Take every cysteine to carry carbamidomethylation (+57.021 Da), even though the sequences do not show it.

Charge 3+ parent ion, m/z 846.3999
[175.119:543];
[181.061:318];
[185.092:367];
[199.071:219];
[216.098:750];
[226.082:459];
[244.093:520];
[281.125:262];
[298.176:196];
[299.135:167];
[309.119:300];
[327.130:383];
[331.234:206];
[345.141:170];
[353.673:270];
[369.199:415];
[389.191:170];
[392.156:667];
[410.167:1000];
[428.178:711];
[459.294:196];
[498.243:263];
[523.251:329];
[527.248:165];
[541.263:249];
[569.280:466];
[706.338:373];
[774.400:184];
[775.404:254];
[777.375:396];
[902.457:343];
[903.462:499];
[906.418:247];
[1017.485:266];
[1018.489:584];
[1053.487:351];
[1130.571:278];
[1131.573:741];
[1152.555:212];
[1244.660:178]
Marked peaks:
ion	m/z
y1+	175.119
b2-NH3+	199.071
b2+	216.098
y6++	353.673
y3+	369.199
y7++	389.191
y4+	498.243
y9++	527.248
y5+	569.280
y6+	706.338
y7+	777.375
y8+	906.418
y9+	1053.487
y10+	1152.555
Likeliest peptide: SQGTTPFHETAEVVFEAHAEGHR
Est. probability: 90%
Mods: none
Molecular formula: C110H161N33O37
Monoisotopic mass: 2536.1731 Da
Matched intensity: 33%
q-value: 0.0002
Order taken from the database: S1-Q2, G3-V13, G21-H22
Likely interfering peptide: ENTTIIDGAGEEQAIK/2 at m/z 844.92, with b2+ 244.093, y3+ 331.234, b3+ 345.141, y4+ 459.294, y7+ 774.400, y9+ 902.457, y10+ 1017.485, y11+ 1130.571

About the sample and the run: Enzyme: trypsin. Setup: Q Exactive, HCD.